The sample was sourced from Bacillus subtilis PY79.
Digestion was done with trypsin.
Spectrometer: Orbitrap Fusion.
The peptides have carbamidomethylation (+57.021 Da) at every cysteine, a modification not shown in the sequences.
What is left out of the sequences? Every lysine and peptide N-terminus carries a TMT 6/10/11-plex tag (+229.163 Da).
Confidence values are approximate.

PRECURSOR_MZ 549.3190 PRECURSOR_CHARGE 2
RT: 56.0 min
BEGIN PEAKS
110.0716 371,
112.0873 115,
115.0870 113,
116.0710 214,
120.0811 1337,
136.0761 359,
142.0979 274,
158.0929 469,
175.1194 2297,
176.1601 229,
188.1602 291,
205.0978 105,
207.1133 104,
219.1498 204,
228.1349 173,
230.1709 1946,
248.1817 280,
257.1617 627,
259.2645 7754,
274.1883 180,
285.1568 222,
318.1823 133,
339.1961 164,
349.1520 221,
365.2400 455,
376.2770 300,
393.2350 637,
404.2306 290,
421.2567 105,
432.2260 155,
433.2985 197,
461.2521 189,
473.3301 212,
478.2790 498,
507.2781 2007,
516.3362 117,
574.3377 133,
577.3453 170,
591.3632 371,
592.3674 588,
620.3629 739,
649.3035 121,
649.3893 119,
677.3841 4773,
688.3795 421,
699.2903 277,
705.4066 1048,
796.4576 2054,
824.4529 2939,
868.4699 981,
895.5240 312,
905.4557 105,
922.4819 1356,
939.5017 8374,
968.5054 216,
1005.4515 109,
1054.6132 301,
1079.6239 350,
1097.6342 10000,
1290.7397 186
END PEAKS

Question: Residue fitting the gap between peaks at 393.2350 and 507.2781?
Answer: Gap 114.0431: asparagine (N), residue mass 114.0429.

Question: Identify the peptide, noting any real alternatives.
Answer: YNLGFVR, 99%

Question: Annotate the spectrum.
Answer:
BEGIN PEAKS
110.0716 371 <?>,
112.0873 115 <imm(R-NH3)>,
115.0870 113 <?>,
116.0710 214 <?>,
120.0811 1337 <imm(F)>,
136.0761 359 <imm(Y)>,
142.0979 274 <?>,
158.0929 469 <y(1)-NH3>,
175.1194 2297 <y(1)>,
176.1601 229 <?>,
188.1602 291 <?>,
205.0978 105 <?>,
207.1133 104 <?>,
219.1498 204 <?>,
228.1349 173 <?>,
230.1709 1946 <cleaved tag>,
248.1817 280 <?>,
257.1617 627 <y(2)-NH3>,
259.2645 7754 <?>,
274.1883 180 <y(2)>,
285.1568 222 <internal NLG>,
318.1823 133 <internal LGF>,
339.1961 164 <?>,
349.1520 221 <?>,
365.2400 455 <a(1)>,
376.2770 300 <?>,
393.2350 637 <b(1)>,
404.2306 290 <y(3)-NH3>,
421.2567 105 <y(3)>,
432.2260 155 <internal NLGF>,
433.2985 197 <?>,
461.2521 189 <y(4)-NH3>,
473.3301 212 <?>,
478.2790 498 <y(4)>,
507.2781 2007 <b(2)>,
516.3362 117 <?>,
574.3377 133 <y(5)-NH3>,
577.3453 170 <?>,
591.3632 371 <y(5)>,
592.3674 588 <a(3)>,
620.3629 739 <b(3)>,
649.3035 121 <?>,
649.3893 119 <a(4)>,
677.3841 4773 <b(4)>,
688.3795 421 <y(6)-NH3>,
699.2903 277 <?>,
705.4066 1048 <y(6)>,
796.4576 2054 <a(5)>,
824.4529 2939 <b(5)>,
868.4699 981 <?>,
895.5240 312 <?>,
905.4557 105 <?>,
922.4819 1356 <?>,
939.5017 8374 <?>,
968.5054 216 <?>,
1005.4515 109 <?>,
1054.6132 301 <?>,
1079.6239 350 <?>,
1097.6342 10000 <prec>,
1290.7397 186 <?>
END PEAKS

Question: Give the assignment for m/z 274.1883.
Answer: The signal at m/z 274.1883 corresponds to y(2), namely the last 2 residues (VR), charge 1+.

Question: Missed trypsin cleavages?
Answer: No missed cleavages.